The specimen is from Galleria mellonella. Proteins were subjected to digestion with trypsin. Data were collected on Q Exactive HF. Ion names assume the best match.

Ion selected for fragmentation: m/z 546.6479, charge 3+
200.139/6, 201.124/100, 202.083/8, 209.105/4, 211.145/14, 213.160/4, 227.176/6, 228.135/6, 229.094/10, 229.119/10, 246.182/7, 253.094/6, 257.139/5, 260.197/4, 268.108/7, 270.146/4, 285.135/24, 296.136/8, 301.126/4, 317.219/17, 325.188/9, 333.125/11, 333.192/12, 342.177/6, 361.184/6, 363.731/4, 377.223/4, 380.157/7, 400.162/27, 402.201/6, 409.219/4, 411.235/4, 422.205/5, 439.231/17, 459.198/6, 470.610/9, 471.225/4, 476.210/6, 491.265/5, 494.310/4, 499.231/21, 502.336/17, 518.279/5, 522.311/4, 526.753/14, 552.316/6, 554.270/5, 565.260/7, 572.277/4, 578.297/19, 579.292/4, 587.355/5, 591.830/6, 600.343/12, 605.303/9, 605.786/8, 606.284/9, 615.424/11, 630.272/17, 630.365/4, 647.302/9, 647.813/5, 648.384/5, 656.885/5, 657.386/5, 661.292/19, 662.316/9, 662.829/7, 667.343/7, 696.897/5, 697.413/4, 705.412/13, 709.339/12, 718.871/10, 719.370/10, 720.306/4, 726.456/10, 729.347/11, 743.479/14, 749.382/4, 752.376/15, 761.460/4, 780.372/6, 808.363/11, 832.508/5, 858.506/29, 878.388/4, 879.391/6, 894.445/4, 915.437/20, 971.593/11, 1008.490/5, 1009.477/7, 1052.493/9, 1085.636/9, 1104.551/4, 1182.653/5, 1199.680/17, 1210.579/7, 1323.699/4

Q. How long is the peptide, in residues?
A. The peptide has 14 residues.

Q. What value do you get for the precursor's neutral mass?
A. The expression (m/z − 1.00728) × 3 evaluates to 1636.922 Da.

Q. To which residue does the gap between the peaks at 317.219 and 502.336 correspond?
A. Here the gap is 185.117, a match for lysine (K) with carbamidomethylation with its residue mass of 185.116.

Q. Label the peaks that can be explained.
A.
201.12 → a2
858.51 → y7
502.34 → y4
439.23 → internal PINN
1199.68 → y10
317.22 → y3
743.48 → y6
705.41 → y12++
600.34 → y10++
971.59 → y8
615.42 → y5
726.46 → y6-NH3
229.12 → b2
1085.64 → y9
325.19 → internal PIN
470.61 → y12+++
667.34 → b6
342.18 → internal INN
591.83 → y10-NH3++
552.32 → internal PINNL
657.39 → y11++ iso1
1182.65 → y10-NH3
656.89 → y11++
696.90 → y12-NH3++
363.73 → y6-NH3++
260.20 → y2

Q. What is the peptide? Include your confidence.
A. DLPINNLDQLK(+57.02)GLK - 0.90